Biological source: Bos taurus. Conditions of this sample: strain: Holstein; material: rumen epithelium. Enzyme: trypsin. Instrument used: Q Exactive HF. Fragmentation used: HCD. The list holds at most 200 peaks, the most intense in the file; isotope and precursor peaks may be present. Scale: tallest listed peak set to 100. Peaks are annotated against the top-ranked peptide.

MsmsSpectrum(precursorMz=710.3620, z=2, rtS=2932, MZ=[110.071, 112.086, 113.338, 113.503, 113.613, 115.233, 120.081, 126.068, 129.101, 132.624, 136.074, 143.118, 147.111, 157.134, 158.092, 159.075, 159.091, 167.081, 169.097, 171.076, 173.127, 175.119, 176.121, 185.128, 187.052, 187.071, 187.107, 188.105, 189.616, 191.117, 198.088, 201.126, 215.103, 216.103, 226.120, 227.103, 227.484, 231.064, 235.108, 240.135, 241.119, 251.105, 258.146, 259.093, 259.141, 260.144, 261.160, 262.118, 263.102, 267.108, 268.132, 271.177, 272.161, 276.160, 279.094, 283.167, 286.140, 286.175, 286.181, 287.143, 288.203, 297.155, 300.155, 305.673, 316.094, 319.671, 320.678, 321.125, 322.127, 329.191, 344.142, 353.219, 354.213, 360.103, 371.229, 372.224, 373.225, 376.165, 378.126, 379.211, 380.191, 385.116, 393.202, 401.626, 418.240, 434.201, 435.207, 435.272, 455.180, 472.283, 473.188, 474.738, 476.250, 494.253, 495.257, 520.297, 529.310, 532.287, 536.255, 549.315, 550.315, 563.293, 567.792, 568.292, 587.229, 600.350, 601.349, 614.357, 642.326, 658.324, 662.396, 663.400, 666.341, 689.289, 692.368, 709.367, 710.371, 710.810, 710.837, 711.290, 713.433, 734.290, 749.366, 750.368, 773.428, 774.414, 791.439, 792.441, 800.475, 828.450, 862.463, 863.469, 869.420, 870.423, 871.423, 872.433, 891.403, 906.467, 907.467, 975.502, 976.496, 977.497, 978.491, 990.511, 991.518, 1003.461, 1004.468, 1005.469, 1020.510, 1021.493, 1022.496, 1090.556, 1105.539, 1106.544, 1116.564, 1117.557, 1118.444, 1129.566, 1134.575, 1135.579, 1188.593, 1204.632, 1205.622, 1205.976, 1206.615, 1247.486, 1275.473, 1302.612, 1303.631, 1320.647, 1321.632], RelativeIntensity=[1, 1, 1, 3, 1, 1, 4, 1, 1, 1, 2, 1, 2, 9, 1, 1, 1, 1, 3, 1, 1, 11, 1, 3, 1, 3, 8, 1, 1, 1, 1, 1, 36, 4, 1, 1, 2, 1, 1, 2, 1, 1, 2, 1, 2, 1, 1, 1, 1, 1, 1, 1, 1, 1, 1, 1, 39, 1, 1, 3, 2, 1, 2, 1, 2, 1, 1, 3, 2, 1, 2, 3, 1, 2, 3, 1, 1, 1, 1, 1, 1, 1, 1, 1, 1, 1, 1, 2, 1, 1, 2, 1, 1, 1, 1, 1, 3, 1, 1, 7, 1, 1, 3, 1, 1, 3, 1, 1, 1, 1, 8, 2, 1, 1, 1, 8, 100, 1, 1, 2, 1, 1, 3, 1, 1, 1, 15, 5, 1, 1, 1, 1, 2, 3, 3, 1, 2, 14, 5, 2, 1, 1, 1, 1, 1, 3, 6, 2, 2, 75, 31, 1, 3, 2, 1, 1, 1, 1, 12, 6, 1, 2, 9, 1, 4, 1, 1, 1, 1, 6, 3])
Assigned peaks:
ion	m/z
y1 +R	175.119
y2 +L	288.203
y3 +F	435.272
y4 +N	549.315
y5 +I	662.396
y6 +E	791.439
y7 +D	906.467
y8 +N[Deamidated]	1021.493
y9 +L	1134.575
y9++	567.792
y10 +A	1205.622
y11 +D	1320.647
b2 +VD	215.103
b3 +A	286.140
y1-NH3	158.092
y2-NH3	271.177
y3-NH3	418.240
y4-NH3	532.287
y6-H2O	773.428
y6-NH3	774.414
y8-NH3	1004.468
y9-H2O	1116.564
y9-NH3	1117.557
y10-NH3	1188.593
y11-NH3	1303.631
b3-H2O	268.132
a2	187.107
a3	258.146
int. AL-CO	157.134
int. DA-CO	159.075
int. AL	185.128
int. DA	187.071
int. FL	261.160
int. NF	262.118
int. DAL	300.155
int. LN[Deamidated]D	344.142
int. N[Deamidated]DE	360.103
int. LN[Deamidated]DE	473.188
immonium R-NH3	112.086
immonium F	120.081
y1 iso1	176.121
b3 iso1	287.143
y4 iso1	550.315
y9++ iso1	568.292
y5 iso1	663.400
y6 iso1	792.441
y7 iso1	907.467
y8-NH3 iso1	1005.469
y8 iso1	1022.496
y9 iso1	1135.579
y10 iso1	1206.615
Possible identities:
1. VDALN[Deamidated]DEINFLR [almost certain]
Mods: deamidation on N5; Elemental formula: C62H98N16O22; Theoretical neutral mass: 1418.7042 Da; Cleavages seen: 11 of 11; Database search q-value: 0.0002; Protein match: KRT4 protein (KRT4, A4IFP2); Residues: 272-283; Species: Bos taurus; Order not shown by the fragments: none